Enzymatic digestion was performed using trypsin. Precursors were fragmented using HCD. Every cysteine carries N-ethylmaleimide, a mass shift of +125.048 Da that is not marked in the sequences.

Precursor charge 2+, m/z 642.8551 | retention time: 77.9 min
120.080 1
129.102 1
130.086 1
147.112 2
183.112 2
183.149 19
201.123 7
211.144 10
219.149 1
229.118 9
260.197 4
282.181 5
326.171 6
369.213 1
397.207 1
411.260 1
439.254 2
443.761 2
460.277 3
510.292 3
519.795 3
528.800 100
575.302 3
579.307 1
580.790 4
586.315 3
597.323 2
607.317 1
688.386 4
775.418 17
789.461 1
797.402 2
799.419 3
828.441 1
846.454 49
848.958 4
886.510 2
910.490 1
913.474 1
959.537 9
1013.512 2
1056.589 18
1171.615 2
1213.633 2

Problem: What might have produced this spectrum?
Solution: LDPIASLDAELK
Certainty: 99%

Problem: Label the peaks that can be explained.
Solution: 129.102 [y1-H2O]; 130.086 [y1-NH3]; 147.112 [y1]; 183.149 [int PI-CO]; 201.123 [a2]; 211.144 [int PI]; 229.118 [b2]; 260.197 [y2]; 282.181 [int PIA]; 326.171 [b3]; 369.213 [int PIAS]; 397.207 [int DPIA]; 411.260 [a4]; 439.254 [b4]; 460.277 [y4]; 510.292 [b5]; 519.795 [y10-H2O(2+)]; 528.800 [y10(2+)]; 575.302 [y5]; 579.307 [b6-H2O]; 586.315 [y11(2+)]; 597.323 [b6]; 688.386 [y6]; 775.418 [y7]; 828.441 [y8-H2O]; 846.454 [y8]; 959.537 [y9]; 1056.589 [y10]; 1171.615 [y11]

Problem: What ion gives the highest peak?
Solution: m/z 528.800 corresponds to y10(2+), i.e. the last 10 residues (PIASLDAELK), charge 2+.